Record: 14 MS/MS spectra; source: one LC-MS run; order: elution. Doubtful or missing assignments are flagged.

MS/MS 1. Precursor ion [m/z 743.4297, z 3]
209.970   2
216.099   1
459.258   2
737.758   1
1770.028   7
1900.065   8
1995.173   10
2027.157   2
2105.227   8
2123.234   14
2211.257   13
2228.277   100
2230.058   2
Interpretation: SLKSDKKRKLEAKQEPKQS
Match probability: 60%
Explained peaks: 216.099 y2-H2O, 459.258 y4, 737.758 precursor-NH3+++, 1770.028 b15, 1900.065 y16, 1995.173 b17, 2105.227 b18-H2O, 2123.234 b18, 2228.277 precursor

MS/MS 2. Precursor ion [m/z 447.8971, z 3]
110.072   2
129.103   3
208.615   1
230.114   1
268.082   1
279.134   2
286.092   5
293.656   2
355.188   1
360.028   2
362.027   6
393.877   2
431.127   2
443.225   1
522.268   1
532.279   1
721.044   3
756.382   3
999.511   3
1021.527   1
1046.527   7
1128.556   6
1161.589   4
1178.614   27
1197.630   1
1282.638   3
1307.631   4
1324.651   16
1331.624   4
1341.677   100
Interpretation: GRESRPHSRPY
Match probability: 90%
Elemental formula: C56H88N22O17 | Cleavages seen: 5 of 10 | Organism: Homo sapiens
Explained peaks: 110.072 imm H, 279.134 y2, 293.656 b5++, 522.268 y4, 532.279 b9++, 756.382 y6, 999.511 y8, 1046.527 b9-NH3, 1128.556 y9, 1341.677 precursor

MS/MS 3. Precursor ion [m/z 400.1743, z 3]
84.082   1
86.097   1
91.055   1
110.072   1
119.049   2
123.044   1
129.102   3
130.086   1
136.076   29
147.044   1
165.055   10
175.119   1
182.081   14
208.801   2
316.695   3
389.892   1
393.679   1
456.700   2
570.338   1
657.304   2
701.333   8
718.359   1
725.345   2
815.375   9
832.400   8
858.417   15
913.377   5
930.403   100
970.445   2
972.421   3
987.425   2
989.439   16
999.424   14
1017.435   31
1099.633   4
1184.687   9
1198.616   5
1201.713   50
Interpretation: GSERRDNDSY
Match probability: 90%
Elemental formula: C46H71N17O21 | Cleavages seen: 4 of 9 | Organism: Homo sapiens
Explained peaks: 136.076 imm Y, 182.081 y1, 456.700 b8-H2O++, 701.333 b6, 815.375 b7, 913.377 b8-NH3, 930.403 b8, 989.439 a9, 999.424 b9-H2O, 1017.435 b9

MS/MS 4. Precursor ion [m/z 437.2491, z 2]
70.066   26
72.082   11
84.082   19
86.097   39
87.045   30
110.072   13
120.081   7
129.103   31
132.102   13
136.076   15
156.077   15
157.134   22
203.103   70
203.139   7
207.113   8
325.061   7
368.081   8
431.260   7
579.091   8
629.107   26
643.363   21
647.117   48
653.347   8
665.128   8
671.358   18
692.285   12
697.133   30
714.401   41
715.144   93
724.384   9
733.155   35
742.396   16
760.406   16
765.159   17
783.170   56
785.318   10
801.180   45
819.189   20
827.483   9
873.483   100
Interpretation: GRNKGSAAL
Match probability: 90%
Elemental formula: C35H64N14O12 | Cleavages seen: 2 of 8 | Organism: Homo sapiens
Explained peaks: 84.082 imm K-NH3, 86.097 imm L/I, 132.102 y1, 203.139 y2, 643.363 a7, 653.347 b7-H2O, 671.358 b7, 714.401 a8, 724.384 b8-H2O, 742.396 b8

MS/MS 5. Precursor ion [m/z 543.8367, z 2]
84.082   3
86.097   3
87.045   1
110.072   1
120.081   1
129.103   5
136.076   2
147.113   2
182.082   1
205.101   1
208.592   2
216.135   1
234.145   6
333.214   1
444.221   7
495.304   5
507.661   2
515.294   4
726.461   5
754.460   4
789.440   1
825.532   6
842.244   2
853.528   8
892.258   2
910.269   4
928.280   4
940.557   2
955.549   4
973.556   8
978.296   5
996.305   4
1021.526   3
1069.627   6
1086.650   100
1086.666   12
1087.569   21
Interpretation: KRLENIVSK
Match probability: 45%
Lower-ranked matches: LATQRALVSK, probability 45%
Another sequence also explains some of the peaks.
Explained peaks for the leading candidate: 84.082 imm K-NH3, 86.097 imm L/I, 129.103 y1-H2O, 147.113 y1, 216.135 y2-H2O, 234.145 y2, 333.214 y3, 726.461 a6, 754.460 b6, 825.532 a7, 853.528 b7, 940.557 b8, 1086.666 precursor

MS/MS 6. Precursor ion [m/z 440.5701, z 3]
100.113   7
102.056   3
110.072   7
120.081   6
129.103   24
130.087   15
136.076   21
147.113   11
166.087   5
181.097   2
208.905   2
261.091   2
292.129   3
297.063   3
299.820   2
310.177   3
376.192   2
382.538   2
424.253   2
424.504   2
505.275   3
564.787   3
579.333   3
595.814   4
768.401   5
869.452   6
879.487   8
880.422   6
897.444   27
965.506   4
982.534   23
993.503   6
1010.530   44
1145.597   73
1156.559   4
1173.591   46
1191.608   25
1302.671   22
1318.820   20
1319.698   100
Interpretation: HRGNFRELYK
Match probability: 90%
Elemental formula: C59H90N20O15 | Cleavages seen: 4 of 9
Explained peaks: 102.056 imm E, 110.072 imm H, 120.081 imm F, 129.103 y1-H2O, 130.087 y1-NH3, 136.076 imm Y, 147.113 y1, 310.177 y2, 376.192 b6-NH3++, 768.401 b6, 869.452 a7, 880.422 b7-NH3, 897.444 b7, 982.534 a8, 993.503 b8-NH3, 1010.530 b8, 1145.597 a9, 1156.559 b9-NH3, 1173.591 b9, 1319.698 precursor

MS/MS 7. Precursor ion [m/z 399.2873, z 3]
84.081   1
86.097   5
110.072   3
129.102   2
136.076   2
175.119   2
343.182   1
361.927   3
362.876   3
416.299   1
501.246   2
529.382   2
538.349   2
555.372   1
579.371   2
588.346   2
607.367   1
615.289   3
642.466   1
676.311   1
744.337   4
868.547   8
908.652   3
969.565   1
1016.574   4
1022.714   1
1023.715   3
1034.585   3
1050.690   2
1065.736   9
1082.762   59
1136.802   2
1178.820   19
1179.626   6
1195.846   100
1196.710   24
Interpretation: RRKLLIKRL
Match probability: 90%
Elemental formula: C54H106N20O10 | Cleavages seen: 4 of 8 | Organism: Homo sapiens
Explained peaks: 84.081 imm K-NH3, 86.097 imm L/I, 416.299 y3, 529.382 y4, 642.466 y5, 908.652 b7, 1022.714 y8-NH3, 1195.846 precursor

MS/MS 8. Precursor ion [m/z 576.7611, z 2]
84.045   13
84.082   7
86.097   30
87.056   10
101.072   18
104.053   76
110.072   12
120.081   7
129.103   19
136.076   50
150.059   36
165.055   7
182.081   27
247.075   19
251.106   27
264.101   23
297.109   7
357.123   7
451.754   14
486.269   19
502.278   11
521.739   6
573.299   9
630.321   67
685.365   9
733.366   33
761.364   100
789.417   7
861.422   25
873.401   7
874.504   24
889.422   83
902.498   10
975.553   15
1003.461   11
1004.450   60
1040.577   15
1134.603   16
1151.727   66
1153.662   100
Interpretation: SRLESGMQNM
Match probability: 99%
Elemental formula: C44H77N15O17S2 | Cleavages seen: 6 of 9 | Organism: Homo sapiens
Explained peaks: 84.045 imm E-H2O, 86.097 imm L/I, 87.056 imm N, 101.072 imm Q, 104.053 imm M, 150.059 y1, 247.075 y2-NH3, 264.101 y2, 486.269 b4, 573.299 b5, 630.321 b6, 733.366 a7, 761.364 b7, 861.422 a8, 889.422 b8, 1003.461 b9

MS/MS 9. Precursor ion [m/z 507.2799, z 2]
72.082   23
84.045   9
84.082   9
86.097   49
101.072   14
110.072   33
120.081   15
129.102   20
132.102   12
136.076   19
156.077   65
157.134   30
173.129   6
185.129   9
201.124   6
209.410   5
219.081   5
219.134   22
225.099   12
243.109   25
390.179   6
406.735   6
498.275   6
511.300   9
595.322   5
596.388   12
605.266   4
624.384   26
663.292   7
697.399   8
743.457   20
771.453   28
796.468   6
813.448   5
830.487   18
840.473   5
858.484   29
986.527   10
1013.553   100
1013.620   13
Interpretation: SRAPVIFSH
Match probability: 99%
Elemental formula: C46H72N14O12 | Cleavages seen: 4 of 8 | Organism: Homo sapiens
Explained peaks: 72.082 imm V, 86.097 imm L/I, 110.072 imm H, 120.081 imm F, 156.077 y1, 225.099 y2-H2O, 243.109 y2, 390.179 y3, 498.275 precursor-H2O++, 511.300 b5, 596.388 a6, 624.384 b6, 743.457 a7, 771.453 b7, 830.487 a8, 840.473 b8-H2O, 858.484 b8, 1013.553 precursor

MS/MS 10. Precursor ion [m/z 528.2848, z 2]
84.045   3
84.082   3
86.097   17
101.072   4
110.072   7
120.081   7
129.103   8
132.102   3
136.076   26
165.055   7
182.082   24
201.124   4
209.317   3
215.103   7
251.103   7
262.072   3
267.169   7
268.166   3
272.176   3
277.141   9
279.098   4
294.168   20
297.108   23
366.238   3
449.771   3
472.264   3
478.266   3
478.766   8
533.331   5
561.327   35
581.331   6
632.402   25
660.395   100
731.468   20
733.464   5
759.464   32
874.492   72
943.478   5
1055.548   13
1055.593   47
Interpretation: HRPGIVVDY
Match probability: 99%
Elemental formula: C48H74N14O13 | Cleavages seen: 5 of 8 | Organism: Homo sapiens
Explained peaks: 86.097 imm L/I, 110.072 imm H, 136.076 imm Y, 182.082 y1, 215.103 int(VD), 268.166 int(PGI), 277.141 b2-NH3, 279.098 y2-H2O, 294.168 b2, 297.108 y2, 533.331 a5, 561.327 b5, 581.331 int(PGIVVD), 632.402 a6, 660.395 b6, 731.468 a7, 759.464 b7, 874.492 b8

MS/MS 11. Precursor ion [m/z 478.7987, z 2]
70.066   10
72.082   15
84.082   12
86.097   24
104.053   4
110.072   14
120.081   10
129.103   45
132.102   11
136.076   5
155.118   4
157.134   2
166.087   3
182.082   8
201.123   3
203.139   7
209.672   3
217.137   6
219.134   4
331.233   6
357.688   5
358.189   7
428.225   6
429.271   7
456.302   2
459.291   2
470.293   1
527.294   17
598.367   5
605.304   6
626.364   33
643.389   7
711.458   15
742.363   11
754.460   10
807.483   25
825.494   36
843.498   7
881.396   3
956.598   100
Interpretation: GRVDVVKAL
Match probability: 90%
Lower-ranked matches: IRQEVKAI, probability 10%
Another sequence also explains some of the peaks.
Elemental formula: C42H77N13O12 | Cleavages seen: 5 of 8 | Organism: Homo sapiens
Explained peaks for the leading candidate: 72.082 imm V, 84.082 imm K-NH3, 86.097 imm L/I, 132.102 y1, 203.139 y2, 331.233 y3, 428.225 b4, 527.294 b5, 598.367 a6, 626.364 b6, 754.460 b7, 807.483 b8-H2O, 825.494 b8

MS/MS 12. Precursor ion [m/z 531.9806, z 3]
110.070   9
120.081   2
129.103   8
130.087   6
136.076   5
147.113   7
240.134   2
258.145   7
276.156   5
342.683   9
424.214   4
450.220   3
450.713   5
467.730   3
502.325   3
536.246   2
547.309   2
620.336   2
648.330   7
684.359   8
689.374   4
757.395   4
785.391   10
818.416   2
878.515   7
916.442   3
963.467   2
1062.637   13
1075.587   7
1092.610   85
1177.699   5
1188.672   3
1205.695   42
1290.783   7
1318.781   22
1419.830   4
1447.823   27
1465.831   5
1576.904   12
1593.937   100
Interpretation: RRMLLAHVDLIEK
Match probability: 90%
Elemental formula: C70H124N22O18S | Cleavages seen: 5 of 12 | Organism: Homo sapiens
Explained peaks: 110.070 imm H, 129.103 y1-H2O, 130.087 y1-NH3, 147.113 y1, 258.145 y2-H2O, 276.156 y2, 502.325 y4, 878.515 b7, 1075.587 b9-NH3, 1092.610 b9, 1177.699 a10, 1188.672 b10-NH3, 1205.695 b10, 1290.783 a11, 1318.781 b11, 1419.830 a12, 1447.823 b12, 1593.937 precursor

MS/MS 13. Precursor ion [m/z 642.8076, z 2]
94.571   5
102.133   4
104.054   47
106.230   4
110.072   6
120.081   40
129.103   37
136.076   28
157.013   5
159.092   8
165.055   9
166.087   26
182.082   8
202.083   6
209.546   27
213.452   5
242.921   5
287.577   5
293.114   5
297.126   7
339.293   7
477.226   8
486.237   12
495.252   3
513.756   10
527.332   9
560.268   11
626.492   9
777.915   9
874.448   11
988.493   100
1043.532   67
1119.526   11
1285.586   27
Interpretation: KRLEEMSNMF
Match probability: 90%
Elemental formula: C54H89N15O17S2 | Cleavages seen: 4 of 9 | Organism: Homo sapiens
Explained peaks: 104.054 imm M, 120.081 imm F, 166.087 y1, 202.083 int(SN), 297.126 y2, 486.237 b8-NH3++, 527.332 b4, 560.268 b9++, 874.448 b7, 988.493 b8, 1119.526 b9

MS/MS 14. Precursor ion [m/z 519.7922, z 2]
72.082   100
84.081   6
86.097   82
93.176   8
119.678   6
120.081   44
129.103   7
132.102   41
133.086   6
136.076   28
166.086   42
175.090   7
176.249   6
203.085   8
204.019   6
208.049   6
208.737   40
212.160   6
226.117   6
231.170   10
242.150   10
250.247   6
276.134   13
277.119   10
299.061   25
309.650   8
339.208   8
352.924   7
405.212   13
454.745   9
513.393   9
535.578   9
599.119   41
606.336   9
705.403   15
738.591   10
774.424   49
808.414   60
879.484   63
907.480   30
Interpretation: KRSSFVCVL
Match probability: 99%
Elemental formula: C46H79N13O12S | Cleavages seen: 4 of 8 | Organism: Homo sapiens
Explained peaks: 72.082 imm V, 84.081 imm K-NH3, 86.097 imm L/I, 120.081 imm F, 132.102 y1, 175.090 int(VC-CO), 203.085 int(VC), 231.170 y2, 606.336 b5, 705.403 b6, 808.414 b7, 879.484 a8, 907.480 b8

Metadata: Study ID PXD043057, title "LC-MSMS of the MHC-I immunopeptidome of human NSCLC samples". The origin of the sample is Homo sapiens. Sample details: material: lung tumor tissue; clinical group: non-small cell lung carcinoma; extract: MHC class I immunoprecipitation (W6/32), eluted peptides. Note that the peptides were measured with no protease digestion. Which instrument? orbitrap.